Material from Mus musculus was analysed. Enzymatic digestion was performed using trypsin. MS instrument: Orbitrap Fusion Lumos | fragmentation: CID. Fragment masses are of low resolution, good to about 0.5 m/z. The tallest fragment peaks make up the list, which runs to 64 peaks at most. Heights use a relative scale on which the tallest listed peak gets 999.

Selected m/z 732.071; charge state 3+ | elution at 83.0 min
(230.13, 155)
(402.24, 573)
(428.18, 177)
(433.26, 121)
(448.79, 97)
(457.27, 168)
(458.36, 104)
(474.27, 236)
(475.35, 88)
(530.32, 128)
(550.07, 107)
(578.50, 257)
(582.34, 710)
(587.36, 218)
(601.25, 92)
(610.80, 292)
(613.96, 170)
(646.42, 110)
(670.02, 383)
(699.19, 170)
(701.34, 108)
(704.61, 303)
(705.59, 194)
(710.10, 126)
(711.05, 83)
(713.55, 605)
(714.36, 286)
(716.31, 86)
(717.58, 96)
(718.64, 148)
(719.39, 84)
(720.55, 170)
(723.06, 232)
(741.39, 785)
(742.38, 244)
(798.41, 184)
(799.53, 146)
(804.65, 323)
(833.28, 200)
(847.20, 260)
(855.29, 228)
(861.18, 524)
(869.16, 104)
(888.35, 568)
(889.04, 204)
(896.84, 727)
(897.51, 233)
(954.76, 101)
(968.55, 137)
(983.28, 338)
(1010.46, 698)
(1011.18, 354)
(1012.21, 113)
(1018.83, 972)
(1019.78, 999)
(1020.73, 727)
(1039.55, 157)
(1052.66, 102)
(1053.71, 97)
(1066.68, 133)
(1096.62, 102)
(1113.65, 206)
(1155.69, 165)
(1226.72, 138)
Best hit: (+229.16)-GDQGPNGLAGK(+229.16)PGLP(+15.99)GER 65%; alternatively (+229.16)-GDQGPNGLAGK(+229.16)P(+15.99)GLPGER 5%
Positional isomers that this scan does not fully resolve.
What each peak is under the best match:
402.24,b2
457.27,y4-NH3
474.27,y4
475.35,y4 isotope
530.32,b3
578.50,y9²⁺
587.36,y5 or b4
613.96,y10²⁺
699.19,y12²⁺
718.64,b11-H2O²⁺
741.39,y7
742.38,y7 isotope
798.41,b6
804.65,y14²⁺ or b13²⁺
833.28,y15²⁺
855.29,b7
861.18,b14²⁺
896.84,y16²⁺
954.76,y17²⁺
968.55,b8
1010.46,b17²⁺
1039.55,b9
1096.62,b10
1155.69,y9
1226.72,y10